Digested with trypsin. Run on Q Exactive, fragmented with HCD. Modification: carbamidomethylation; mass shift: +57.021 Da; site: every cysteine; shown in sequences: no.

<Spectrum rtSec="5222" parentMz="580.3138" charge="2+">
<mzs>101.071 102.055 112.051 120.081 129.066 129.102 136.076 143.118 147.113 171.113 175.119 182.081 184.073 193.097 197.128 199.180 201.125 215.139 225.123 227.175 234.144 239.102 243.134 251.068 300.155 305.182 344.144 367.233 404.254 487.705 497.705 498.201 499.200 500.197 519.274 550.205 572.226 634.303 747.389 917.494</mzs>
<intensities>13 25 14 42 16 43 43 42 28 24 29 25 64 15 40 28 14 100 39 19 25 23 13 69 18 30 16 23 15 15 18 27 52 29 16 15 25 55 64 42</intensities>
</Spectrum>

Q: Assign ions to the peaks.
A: 147.113 -> y1+ +K; 234.144 -> y2+ +S; 305.182 -> y3+ +A; 404.254 -> y4+ +V; 519.274 -> y5+ +D; 634.303 -> y6+ +D; 747.389 -> y7+ +I; 917.494 -> y9+ +GL; 243.134 -> b2+ +EL; 300.155 -> b3+ +G; 129.102 -> y1-H2O+; 225.123 -> b2-H2O+; 102.055 -> a1+; 215.139 -> a2+; 344.144 -> internal IDD

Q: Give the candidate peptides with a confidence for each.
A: ELGLIDDVASK, 99%

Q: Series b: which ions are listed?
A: b2 and b3.

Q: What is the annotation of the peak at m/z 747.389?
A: m/z 747.389 = y7+; the last 7 residues (IDDVASK), charge 1+.